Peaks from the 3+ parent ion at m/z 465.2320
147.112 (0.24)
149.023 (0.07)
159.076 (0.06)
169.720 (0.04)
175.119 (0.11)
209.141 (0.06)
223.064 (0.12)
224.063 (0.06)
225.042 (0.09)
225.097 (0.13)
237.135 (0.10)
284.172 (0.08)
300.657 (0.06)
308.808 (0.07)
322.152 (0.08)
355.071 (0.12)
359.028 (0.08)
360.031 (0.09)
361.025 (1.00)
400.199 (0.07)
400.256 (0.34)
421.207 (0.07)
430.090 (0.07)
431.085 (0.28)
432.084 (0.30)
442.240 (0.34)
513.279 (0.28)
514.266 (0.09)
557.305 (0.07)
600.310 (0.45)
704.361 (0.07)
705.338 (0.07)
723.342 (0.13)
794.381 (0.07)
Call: SPHVTGSGASAGTHK
Probability correct: 0.99
Alternative assignments: none close
Modified residues: none; Elemental formula: C57H92N20O21; Theoretical neutral mass: 1392.6746 Da; Precursor mass error: -0.3 ppm; Bonds covered: 7 of 14; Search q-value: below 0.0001; Source protein: Protein AF-17 (MLLT6, P55198); Residues: 429-443; Observed mass: 1392.674 Da; Stretches of unproven order: S1-H3, V4-G8, G12-T13
Explained peaks:
147.11,y1+
284.17,y2+
300.66,y6++
322.15,b3+
442.24,y4+
513.28,y5+
600.31,y6+
705.34,b8-H2O+
723.34,b8+
794.38,b9+

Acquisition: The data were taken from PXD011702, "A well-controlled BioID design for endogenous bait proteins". The sample originates from Homo sapiens. Sample details: strain: HCT116; material: cells; treatment: doxorubicin and biotin; dose: doxorubicin 1 µM; biotin 50 µM; time: 24 h; medium: McCoy's 5A with dialyzed FBS; extract: streptavidin enrichment of biotinylated proteins. The sample was digested using trypsin. The mass spectrometer was Q Exactive. Where isotope peaks gave a fragment's charge, it was converted to its singly charged m/z.